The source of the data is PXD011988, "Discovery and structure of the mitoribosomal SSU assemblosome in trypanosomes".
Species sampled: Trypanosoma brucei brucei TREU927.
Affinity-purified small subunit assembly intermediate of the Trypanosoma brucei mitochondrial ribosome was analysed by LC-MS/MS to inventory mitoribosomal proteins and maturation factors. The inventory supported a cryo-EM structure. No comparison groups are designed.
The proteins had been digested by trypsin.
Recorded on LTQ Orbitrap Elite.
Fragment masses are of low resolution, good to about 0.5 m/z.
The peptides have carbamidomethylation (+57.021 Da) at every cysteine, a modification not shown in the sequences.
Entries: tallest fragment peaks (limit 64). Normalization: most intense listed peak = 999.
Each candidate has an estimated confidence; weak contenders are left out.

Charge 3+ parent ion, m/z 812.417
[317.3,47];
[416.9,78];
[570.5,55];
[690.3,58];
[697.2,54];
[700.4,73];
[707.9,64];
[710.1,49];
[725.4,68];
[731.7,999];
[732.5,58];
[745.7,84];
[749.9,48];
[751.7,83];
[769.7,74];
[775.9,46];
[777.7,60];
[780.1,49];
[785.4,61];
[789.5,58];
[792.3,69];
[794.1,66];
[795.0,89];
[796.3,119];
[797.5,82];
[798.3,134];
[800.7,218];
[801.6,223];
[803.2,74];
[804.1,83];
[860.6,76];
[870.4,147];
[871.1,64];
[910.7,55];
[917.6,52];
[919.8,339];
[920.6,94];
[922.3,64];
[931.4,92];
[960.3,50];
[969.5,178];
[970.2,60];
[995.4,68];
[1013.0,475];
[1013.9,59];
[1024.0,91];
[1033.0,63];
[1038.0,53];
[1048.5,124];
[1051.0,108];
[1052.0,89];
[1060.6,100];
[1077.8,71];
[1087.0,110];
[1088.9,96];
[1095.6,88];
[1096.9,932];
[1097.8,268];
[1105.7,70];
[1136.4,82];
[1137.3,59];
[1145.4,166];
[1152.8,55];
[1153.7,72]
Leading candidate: ENPASVVDLVAGLNSALSTLEAVK + a calcium ion in place of two protons (+37.947 Da) (site open) (90%)
From protein: 3-hydroxyacyl-CoA dehydrogenase C-terminal domain-containing protein (Tb10.6k15.1930, Q38AB1) | Position in protein: 259-282 | Protein's organism: Trypanosoma brucei
Fragment matches: 1096.9 (y(22)²⁺) | 1013.0 (y(20)²⁺) | 919.8 (y(18)²⁺) | 969.5 (y(9)) | 1145.4 (b(23)²⁺) | 870.4 (y(17)²⁺) | 1048.5 (y(21)²⁺) | 1051.0 (b(21)-H2O²⁺) | 1095.6 (b(11) or b(22)²⁺) | 1136.4 (b(23)-H2O²⁺) | 785.4 (y(7)) | 317.3 (y(3))